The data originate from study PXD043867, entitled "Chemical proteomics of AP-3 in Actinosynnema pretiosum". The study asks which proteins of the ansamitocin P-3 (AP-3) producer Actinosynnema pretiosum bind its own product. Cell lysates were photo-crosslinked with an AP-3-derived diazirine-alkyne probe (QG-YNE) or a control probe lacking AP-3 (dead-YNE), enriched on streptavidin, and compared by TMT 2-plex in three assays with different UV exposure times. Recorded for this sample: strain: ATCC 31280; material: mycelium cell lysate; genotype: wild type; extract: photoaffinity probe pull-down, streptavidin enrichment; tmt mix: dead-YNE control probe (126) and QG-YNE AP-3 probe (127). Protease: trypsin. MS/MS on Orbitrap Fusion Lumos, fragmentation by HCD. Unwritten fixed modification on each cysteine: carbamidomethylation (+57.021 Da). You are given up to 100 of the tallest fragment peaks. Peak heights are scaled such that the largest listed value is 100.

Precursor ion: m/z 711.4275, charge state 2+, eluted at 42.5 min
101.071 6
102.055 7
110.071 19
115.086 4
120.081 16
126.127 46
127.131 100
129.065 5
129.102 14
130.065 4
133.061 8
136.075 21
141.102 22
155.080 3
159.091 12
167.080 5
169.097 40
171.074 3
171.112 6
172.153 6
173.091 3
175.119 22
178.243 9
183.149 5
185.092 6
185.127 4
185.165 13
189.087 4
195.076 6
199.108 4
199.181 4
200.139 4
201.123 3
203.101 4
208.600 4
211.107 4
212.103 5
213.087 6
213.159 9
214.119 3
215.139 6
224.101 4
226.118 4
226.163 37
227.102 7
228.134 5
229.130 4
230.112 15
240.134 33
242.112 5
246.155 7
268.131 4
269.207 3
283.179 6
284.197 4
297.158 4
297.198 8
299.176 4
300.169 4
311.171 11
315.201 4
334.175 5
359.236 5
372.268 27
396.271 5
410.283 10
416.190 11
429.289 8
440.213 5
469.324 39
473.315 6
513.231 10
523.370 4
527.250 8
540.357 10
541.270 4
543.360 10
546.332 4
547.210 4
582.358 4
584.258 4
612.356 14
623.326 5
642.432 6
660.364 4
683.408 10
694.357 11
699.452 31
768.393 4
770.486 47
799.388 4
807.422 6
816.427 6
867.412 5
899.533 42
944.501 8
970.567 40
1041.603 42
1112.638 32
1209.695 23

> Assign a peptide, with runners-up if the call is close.
1. VLPAAAEAGVAIIAR: 99%

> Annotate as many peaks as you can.
770.486,y8
899.533,y9
1041.603,y11
970.567,y10
240.134,internal-PAA
1112.638,y12
699.452,y7
1209.695,y13
175.119,y1
185.165,a2
311.171,internal-PAAA
543.360,y5
213.159,b2
246.155,y2
102.055,imm(E)
642.432,y6
440.213,internal-PAAAE
359.236,y3
228.134,internal-AGV
284.197,internal-VAI
229.130,y2-17
214.119,internal-AAA

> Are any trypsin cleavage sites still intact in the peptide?
No missed sites.

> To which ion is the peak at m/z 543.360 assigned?
The m/z 543.360 peak is y5, meaning the last 5 residues (AIIAR), charge 1+.

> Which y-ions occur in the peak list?
y1, y2, y3, y5, y6, y7, y8, y9, y10, y11, y12 and y13.